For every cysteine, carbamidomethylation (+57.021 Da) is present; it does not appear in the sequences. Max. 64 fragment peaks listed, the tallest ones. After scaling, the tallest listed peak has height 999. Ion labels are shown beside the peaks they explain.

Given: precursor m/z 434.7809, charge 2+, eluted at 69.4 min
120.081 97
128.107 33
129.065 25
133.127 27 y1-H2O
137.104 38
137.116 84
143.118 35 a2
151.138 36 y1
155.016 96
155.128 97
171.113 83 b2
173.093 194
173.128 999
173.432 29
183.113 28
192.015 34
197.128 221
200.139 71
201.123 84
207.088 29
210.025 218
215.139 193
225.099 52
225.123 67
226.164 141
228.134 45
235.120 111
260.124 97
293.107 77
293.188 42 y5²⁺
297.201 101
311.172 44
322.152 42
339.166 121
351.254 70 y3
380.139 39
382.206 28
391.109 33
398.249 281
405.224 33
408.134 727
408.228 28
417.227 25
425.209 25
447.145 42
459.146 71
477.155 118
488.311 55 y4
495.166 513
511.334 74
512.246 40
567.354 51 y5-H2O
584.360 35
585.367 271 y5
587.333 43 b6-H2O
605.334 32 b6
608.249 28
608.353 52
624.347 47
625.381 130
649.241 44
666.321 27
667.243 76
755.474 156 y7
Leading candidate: IGLPHSIK[Label:2H(4)], fairly high
Formula: C40H65[2H]4N11O10; Calculated monoisotopic mass: 867.5480 Da; Bonds covered: 7 of 7; Order not shown by the fragments: none

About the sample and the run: organism=Homo sapiens. Experimental condition: strain: HEK293T; material: cells; extract: FLAG pull-down of PP7-tagged RNA. The digestion used trypsin. Mass spectrometer Orbitrap Fusion, fragmentation HCD.